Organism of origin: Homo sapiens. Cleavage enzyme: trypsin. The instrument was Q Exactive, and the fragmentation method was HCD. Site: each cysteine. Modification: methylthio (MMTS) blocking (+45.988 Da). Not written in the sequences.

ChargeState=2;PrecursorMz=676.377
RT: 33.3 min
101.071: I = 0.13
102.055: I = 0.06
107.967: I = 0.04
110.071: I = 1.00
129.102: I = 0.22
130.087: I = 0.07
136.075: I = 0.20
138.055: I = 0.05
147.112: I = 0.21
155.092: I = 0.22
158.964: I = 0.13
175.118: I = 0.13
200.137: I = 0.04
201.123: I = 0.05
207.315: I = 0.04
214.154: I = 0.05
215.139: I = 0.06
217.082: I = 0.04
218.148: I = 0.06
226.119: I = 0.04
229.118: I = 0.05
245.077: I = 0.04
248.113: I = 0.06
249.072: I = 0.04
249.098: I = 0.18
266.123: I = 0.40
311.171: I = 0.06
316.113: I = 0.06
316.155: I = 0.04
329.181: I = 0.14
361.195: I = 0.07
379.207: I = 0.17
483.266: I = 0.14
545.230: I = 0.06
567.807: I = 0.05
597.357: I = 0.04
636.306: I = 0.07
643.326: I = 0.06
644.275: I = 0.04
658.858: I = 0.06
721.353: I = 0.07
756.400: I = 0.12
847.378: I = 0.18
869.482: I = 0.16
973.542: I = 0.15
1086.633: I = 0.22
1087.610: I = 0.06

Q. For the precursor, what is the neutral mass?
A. (m/z − 1.00728) × 2 = 1350.739 Da.

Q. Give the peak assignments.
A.
  147.112 y1
  218.148 y2
  483.266 y4
  973.542 y8
  1086.633 y9
  266.123 b2
  379.207 b3
  756.400 b6
  869.482 b7
  567.807 b9++
  129.102 y1-H2O
  130.087 y1-NH3
  200.137 y2-H2O
  201.123 y2-NH3
  329.181 y3-NH3
  248.113 b2-H2O
  249.098 b2-NH3
  361.195 b3-H2O
  215.139 internal IT
  101.071 imm(Q)
  110.071 imm(H)
  136.075 imm(Y)

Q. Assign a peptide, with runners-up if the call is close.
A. HQITYLIHQAK
Match confidence: 99%

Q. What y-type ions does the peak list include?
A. y1, y2, y4, y8 and y9.